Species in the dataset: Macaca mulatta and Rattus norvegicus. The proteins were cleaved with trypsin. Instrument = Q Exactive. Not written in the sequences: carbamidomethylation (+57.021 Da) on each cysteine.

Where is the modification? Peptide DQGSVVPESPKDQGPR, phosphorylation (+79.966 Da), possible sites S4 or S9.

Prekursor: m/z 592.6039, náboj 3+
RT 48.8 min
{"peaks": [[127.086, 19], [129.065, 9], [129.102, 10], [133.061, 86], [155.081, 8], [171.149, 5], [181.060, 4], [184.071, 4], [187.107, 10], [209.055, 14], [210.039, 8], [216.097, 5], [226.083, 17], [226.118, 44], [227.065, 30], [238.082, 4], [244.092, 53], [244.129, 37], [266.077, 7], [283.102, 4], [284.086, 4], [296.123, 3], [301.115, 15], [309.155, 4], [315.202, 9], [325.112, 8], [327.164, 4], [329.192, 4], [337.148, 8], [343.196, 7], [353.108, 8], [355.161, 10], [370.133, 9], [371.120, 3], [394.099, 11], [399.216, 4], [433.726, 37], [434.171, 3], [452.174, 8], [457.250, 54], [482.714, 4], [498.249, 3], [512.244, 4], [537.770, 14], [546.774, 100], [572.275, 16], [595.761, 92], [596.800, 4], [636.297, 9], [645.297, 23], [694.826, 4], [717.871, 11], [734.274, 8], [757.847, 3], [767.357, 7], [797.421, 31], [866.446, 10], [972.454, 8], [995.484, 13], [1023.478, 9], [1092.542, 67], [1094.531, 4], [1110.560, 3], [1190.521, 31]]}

On the basis of y10^2+ at 595.761, y11^2+ at 645.297 and y10 at 1190.521, the site that fits is S9, not S4. Modification site S9, peptide DQGSVVPES(+79.97)PKDQGPR.

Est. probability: 99%
Identified fragments: 329.192 y3, 457.250 y4, 572.275 y5, 797.421 y7, 399.216 y7^2+, 482.714 y8^2+, 1190.521 y10, 595.761 y10^2+, 645.297 y11^2+, 694.826 y12^2+, 244.092 b2, 301.115 b3, 866.446 y8-H3PO4, 433.726 y8-H3PO4^2+, 995.484 y9-H3PO4, 498.249 y9-H3PO4^2+, 1092.542 y10-H3PO4, 546.774 y10-H3PO4^2+, 636.297 y11-H2O^2+, 717.871 y14-H3PO4^2+, 757.847 y14-H2O^2+, 226.083 b2-H2O, 227.065 b2-NH3, 283.102 b3-H2O, 284.086 b3-NH3, 370.133 b4-H2O, 371.120 b4-NH3, 216.097 a2, 127.086 internal GP-CO, 155.081 internal GP, 187.107 internal SV, 244.129 internal KD, 343.196 internal GSVV, 394.099 internal PES(+79.97), 734.274 internal PES(+79.97)PKD